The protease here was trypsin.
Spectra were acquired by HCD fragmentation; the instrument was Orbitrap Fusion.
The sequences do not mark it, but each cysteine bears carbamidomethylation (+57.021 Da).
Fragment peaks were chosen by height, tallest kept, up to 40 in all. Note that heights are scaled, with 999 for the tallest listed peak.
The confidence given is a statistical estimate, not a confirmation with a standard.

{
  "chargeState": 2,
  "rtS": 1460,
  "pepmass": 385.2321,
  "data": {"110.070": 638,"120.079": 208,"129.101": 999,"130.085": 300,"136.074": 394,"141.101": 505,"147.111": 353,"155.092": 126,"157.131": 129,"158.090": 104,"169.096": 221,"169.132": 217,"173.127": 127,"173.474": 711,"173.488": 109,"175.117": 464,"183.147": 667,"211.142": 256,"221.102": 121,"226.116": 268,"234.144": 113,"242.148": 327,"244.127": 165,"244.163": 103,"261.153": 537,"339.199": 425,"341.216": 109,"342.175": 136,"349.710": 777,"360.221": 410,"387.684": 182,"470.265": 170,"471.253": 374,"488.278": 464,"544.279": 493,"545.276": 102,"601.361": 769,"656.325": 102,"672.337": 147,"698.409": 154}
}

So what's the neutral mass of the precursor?
Applying (m/z − 1.00728) × 2 yields 768.450 Da.

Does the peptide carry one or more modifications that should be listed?
No reportable modification.

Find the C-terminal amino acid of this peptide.
K = lysine.

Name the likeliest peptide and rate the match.
  APLQVNK - 99%

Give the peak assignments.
[(129.101, "y1-H2O"), (130.085, "y1-NH3"), (141.101, "a2"), (147.111, "y1"), (169.096, "b2"), (244.127, "y2-NH3"), (261.153, "y2"), (339.199, "int. PLQ"), (341.216, "int. LQV"), (342.175, "int. QVN"), (349.710, "y6++"), (360.221, "y3"), (470.265, "y4-H2O"), (471.253, "y4-NH3"), (488.278, "y4"), (601.361, "y5"), (698.409, "y6")]

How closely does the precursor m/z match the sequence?
The error is +0.3 ppm relative to the theoretical m/z of 385.2320.

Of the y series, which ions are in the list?
y1, y2, y3, y4, y5 and y6.

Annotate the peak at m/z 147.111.
You are looking at y1 at m/z 147.111, which corresponds to the last residue (K), charge 1+.